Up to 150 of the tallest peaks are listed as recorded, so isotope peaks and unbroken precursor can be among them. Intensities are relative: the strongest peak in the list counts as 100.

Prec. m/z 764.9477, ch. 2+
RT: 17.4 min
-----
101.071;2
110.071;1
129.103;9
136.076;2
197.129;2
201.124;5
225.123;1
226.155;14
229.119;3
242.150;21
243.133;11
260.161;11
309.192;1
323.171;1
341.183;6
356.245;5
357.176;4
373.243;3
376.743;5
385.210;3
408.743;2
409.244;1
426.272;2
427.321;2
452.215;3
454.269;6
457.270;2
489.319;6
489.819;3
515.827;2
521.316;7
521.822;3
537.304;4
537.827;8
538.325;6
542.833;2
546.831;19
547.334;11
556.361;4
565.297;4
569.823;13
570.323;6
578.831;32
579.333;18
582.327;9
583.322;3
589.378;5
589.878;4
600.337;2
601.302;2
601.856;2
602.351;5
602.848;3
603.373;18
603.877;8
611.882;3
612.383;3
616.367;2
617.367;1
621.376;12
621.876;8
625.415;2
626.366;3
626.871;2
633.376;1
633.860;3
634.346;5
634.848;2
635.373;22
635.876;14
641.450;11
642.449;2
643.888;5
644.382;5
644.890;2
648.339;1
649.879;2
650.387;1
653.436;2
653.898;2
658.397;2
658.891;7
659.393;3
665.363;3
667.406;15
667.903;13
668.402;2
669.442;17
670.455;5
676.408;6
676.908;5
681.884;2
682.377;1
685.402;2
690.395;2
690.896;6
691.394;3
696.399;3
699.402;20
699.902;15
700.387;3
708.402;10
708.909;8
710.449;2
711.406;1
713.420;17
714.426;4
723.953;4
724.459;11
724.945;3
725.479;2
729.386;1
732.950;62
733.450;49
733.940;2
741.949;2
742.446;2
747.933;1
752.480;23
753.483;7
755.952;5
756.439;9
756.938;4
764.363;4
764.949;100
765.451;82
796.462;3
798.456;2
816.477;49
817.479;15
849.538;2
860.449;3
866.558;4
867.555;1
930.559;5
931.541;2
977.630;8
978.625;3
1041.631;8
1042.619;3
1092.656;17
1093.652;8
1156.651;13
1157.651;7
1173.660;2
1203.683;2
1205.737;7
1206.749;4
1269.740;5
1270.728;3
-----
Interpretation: AKRVTIM[Oxidation]PKDIQL
Chance of being right: 0.99
Molecular formula: C67H121N19O19S | Monoisotopic mass: 1527.8807 Da | Mass error: +0.1 ppm | Explained intensity: 68% | Cleavages seen: 9 of 12 | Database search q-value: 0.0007 | Cleavage: one end was not made by the enzyme | Order not fixed by the main ion series: A1-R3, V4-T5
Fragment ions:
- 764.95: precursor++
- 765.45: precursor++ M+1
- 732.95: precursor-CH4SO++
- 733.45: precursor-CH4SO++ M+1
- 816.48: b7+
- 578.83: b10++
- 752.48: b7-CH4SO+
- 635.37: b11++
- 242.15: y2-H2O+
- 699.40: b12++
- 579.33: b10++ M+1
- 713.42: y6+
- 669.44: b6+
- 1092.66: b10-CH4SO+
- 699.90: b12++ M+1
- 817.48: b7+ M+1
- 635.88: b11++ M+1
- 1156.65: b10+
- 569.82: b10-H2O++
- 243.13: y2-NH3+
- 260.16: y2+
- 641.45: a6+
- 756.44: precursor-NH3++
- 582.33: int. PKDIQ
- 1093.65: b10-CH4SO+ M+1
- 977.63: b9-CH4SO+
- 1041.63: b9+
- 1205.74: b11-CH4SO+
- 521.32: b9++
- 753.48: b7-CH4SO+ M+1
- 1157.65: b10+ M+1
- 341.18: int. PKD
- 690.90: b12-NH3++
- 454.27: int. PKDI
- 570.32: b10-H2O++ M+1
- 1269.74: b11+
- 755.95: precursor-H2O++
- 356.25: b3+
- 556.36: b5+
- 1206.75: b11-CH4SO+ M+1
- 756.94: precursor-NH3++ M+1
- 714.43: y6+ M+1
- 357.18: int. DIQ
- 521.82: b9++ M+1
- 373.24: y3+
- 796.46: y7-CH4SO+
- 696.40: y6-NH3+
- 860.45: y7+
- 626.37: b11-H2O++
- 691.39: b12-NH3++ M+1
- 978.63: b9-CH4SO+ M+1
- 101.07: imm Q
- 690.40: b12-H2O++
- 642.45: a6+ M+1
- 408.74: b7++
- 1173.66: y10+
- 849.54: b8-CH4SO+
- 457.27: b8++
- 626.87: b11-H2O++ M+1
- 616.37: y5+
- 617.37: y5+ M+1
- 409.24: b7++ M+1

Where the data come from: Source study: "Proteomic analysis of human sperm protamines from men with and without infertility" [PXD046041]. Sample origin: Homo sapiens. Proteolytic enzyme: chymotrypsin. These spectra were measured on Orbitrap Fusion Lumos.